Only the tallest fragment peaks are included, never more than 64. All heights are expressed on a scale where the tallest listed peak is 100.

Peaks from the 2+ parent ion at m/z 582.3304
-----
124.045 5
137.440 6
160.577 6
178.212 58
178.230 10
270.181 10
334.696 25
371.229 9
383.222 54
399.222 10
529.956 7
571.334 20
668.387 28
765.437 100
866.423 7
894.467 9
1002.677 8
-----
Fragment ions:
y4	571.334
y5 +P	668.387
y5^2	334.696
y6 +P	765.437
y6^2	383.222
y7 +E	894.467
b3 +VGL	270.181
b4 +E	399.222
a4	371.229
Proposed sequence: VGLEPPPGK(+114.04)R, probability 90%
Molecular formula: C51H86N16O15; Calculated mass: 1162.6459 Da; Matched intensity: 71%; Bonds covered: 4 of 9; Precursor neutral mass: 1162.646 Da; Residues the ladder does not order: V1-L3, P7-R10

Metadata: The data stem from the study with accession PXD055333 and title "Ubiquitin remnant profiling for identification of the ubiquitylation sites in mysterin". Origin (species): Homo sapiens. HEK293T lysates trypsin-digested; K-ε-GG ubiquitin remnant peptides enriched (PTMScan kit); EASY-nLC 1200 C18 120-min gradient; Orbitrap Fusion Lumos DDA, HCD 30%. Sample conditions: strain: HEK293T; material: cells; genotype: mysterin RING finger mutant (H4014N) overexpression; extract: K-ε-GG ubiquitin remnant peptide enrichment. The proteins were cleaved with trypsin. The fragmentation method was HCD, and the measurements were made on Orbitrap Fusion Lumos.